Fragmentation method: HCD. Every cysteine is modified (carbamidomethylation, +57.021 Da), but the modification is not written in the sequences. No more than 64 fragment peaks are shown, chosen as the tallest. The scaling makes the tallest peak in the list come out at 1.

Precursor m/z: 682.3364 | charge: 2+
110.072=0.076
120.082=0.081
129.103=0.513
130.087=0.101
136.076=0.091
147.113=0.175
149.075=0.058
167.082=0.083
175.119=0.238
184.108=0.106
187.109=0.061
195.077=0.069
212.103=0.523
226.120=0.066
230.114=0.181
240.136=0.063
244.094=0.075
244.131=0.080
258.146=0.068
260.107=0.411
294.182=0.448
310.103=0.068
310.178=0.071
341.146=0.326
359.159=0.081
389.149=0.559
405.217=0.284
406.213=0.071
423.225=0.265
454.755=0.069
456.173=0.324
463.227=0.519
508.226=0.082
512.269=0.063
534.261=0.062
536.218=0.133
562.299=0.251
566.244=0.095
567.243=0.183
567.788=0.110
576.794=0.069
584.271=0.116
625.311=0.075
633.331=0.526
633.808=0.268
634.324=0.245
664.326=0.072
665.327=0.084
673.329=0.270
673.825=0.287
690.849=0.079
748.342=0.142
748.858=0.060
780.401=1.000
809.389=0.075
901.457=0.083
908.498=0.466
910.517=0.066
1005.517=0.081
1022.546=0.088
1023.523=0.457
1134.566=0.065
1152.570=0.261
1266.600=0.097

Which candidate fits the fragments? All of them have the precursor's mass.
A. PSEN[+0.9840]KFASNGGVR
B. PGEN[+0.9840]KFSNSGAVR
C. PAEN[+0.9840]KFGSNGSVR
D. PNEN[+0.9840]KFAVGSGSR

Option D, PNEN[+0.9840]KFAVGSGSR. Number of matched b and y ions: 3 for A, 3 for B, 3 for C and 17 for D.

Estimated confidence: secure, 99%
Ions assigned:
imm(F) 120.082
y_1+ 175.119
a_2+ 184.108
b_2-NH3+ 195.077
b_2+ 212.103
int NE 244.094
int N[+0.9840]K 244.131
b_3+ 341.146
y_9++ 454.755
b_4+ 456.173
y_5+ 463.227
y_10++ 512.269
y_6+ 562.299
b_5-NH3+ 567.243
y_11-H2O++ 567.788
y_11++ 576.794
b_5+ 584.271
y_7+ 633.331
y_12++ 633.808
precursor-H2O++ 673.329
precursor-NH3++ 673.825
y_8+ 780.401
y_9+ 908.498
y_10-H2O+ 1005.517
y_10+ 1023.523
y_11-H2O+ 1134.566
y_11+ 1152.570
y_12+ 1266.600